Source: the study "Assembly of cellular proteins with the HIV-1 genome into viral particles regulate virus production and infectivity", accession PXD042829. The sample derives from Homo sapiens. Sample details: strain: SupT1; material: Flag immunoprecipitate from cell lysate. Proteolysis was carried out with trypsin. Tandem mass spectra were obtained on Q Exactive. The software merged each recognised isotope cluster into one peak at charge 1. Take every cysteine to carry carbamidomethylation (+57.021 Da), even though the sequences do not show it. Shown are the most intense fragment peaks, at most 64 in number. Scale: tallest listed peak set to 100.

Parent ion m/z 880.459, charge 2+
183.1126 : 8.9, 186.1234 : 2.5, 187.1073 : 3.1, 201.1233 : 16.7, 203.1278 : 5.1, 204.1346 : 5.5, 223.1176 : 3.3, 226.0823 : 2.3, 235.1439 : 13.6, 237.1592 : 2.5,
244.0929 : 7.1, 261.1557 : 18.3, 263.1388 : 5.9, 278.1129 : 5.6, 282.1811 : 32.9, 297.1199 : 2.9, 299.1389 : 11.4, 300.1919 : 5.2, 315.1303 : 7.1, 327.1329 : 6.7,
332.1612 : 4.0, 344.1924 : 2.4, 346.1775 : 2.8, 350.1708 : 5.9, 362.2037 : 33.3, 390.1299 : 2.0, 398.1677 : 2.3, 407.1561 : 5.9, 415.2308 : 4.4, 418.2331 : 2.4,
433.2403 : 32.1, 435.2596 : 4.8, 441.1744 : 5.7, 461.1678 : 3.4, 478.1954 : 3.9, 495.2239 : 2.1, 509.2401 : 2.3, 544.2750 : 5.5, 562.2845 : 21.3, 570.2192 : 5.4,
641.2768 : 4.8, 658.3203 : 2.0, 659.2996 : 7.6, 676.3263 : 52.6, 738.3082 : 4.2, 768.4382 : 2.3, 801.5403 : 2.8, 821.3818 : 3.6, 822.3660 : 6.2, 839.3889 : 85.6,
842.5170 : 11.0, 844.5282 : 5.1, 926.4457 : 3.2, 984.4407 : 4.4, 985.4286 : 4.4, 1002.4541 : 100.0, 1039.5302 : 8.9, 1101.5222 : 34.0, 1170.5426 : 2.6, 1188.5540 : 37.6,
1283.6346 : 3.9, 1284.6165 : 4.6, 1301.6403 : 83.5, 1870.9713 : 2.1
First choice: LFTPLNVDAIEESPSK
Posterior probability: 0.90
Other possibilities: none found
Mods: none; Elemental formula: C79H126N18O27; Share of listed intensity explained: 24%; Cleavages seen: 5 of 15; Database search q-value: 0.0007; Source protein: Potassium voltage-gated channel subfamily KQT member 3 (KCNQ3, O43525); Location: 444-459; Stretches of unproven order: L1-F2, N6-E12, S13-K16
Ions assigned: 261.16 = b_2; 344.19 = b_3-H2O; 362.20 = b_3; 418.23 = y_4; 768.44 = b_7-NH3; 1170.54 = y_11-H2O; 1188.55 = y_11; 1283.63 = y_12-H2O; 1284.62 = y_12-NH3; 1301.64 = y_12